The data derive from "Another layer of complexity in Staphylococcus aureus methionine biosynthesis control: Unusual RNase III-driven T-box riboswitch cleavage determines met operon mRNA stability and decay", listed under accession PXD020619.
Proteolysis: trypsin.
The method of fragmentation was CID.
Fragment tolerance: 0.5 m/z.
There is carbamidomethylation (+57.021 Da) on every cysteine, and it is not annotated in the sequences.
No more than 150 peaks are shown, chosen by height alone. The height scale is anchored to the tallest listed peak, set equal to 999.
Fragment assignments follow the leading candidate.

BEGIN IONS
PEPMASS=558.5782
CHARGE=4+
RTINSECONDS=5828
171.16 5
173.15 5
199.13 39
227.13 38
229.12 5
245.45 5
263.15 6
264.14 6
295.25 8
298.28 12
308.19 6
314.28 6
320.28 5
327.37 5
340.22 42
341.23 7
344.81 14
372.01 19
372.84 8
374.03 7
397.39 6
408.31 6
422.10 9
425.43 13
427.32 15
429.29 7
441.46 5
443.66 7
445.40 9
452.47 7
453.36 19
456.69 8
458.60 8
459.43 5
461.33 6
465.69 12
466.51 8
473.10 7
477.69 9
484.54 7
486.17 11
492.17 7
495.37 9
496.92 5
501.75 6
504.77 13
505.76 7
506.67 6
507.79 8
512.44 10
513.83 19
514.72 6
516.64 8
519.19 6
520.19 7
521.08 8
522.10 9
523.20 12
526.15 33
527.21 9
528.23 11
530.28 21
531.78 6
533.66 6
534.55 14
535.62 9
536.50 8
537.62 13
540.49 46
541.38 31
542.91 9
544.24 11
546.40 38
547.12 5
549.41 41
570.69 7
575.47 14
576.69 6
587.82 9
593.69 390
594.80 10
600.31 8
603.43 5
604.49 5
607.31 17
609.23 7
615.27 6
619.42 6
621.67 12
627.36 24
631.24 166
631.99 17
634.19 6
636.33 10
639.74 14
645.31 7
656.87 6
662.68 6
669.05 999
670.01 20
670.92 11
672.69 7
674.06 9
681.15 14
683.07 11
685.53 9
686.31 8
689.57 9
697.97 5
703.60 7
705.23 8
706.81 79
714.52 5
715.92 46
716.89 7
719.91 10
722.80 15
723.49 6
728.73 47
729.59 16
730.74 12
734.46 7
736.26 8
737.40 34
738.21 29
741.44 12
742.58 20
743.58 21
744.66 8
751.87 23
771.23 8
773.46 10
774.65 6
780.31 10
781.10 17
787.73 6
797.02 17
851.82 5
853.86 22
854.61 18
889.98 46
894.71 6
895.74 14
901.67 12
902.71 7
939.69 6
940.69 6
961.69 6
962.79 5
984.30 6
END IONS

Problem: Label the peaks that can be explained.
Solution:
526.15  y4
715.92  y12++
889.98  y15++
593.69  y15+++
631.24  y16+++
669.05  y17+++
227.13  b2
340.22  b3
199.13  a2
527.21  y4 isotope

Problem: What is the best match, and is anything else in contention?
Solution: ILLIPK(+8)DPNDDK(+8)DVIVEIR(+10) - firm, 99%